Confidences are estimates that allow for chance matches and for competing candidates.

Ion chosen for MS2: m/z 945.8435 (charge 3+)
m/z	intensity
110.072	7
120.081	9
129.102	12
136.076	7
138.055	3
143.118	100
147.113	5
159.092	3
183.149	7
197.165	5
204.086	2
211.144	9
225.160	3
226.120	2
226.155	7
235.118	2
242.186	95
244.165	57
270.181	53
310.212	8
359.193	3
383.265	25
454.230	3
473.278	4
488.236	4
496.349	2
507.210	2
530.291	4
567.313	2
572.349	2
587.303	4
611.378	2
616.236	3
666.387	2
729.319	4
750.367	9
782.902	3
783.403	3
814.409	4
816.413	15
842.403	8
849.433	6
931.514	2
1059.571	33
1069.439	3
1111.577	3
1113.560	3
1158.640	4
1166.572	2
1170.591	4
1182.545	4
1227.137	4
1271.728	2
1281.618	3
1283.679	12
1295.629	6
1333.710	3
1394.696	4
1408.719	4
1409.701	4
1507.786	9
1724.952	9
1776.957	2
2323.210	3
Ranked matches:
1. [Carbamidomethyl]-IVLLDESFHPLNELVPLVYVEDPK (prob. 70%)
Precursor neutral mass: 2834.509 Da
Explained peaks: immonium H = 110.072, immonium F = 120.081, y1-H2O = 129.102, immonium Y = 136.076, a1 = 143.118, y1 = 147.113, internal-PL-CO = 183.149, internal-PL = 211.144, y2-H2O = 226.155, internal-HP = 235.118, a2 = 242.186, y2 = 244.165, b2 = 270.181, internal-LVP = 310.212, y3 = 359.193, b3 = 383.265, internal-PLNE = 454.230, internal-PLVY = 473.278, y4 = 488.236, b4 = 496.349, internal-YVED = 507.210, y9++ = 530.291, internal-PLNEL = 567.313, y5 = 587.303, b5 = 611.378, internal-PLNELV = 666.387, y6 = 750.367, b13++ = 782.902, b13++ isotope = 783.403, y7 = 849.433, y16++ = 931.514, y9 = 1059.571, b9 = 1111.577, y10 = 1158.640, y20++ = 1170.591, y21++ = 1227.137, y11 = 1271.728, y22++ = 1283.679, y15 = 1724.952, b15 = 1776.957

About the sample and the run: organism=Homo sapiens. Recorded for this sample: strain: LN308 glioblastoma cell line; material: conditioned medium (secretome); medium: serum-free DMEM; extract: ethanol-precipitated proteins, tryptic digest. The peptides result from digestion with trypsin. Spectra were recorded on Q Exactive using HCD fragmentation.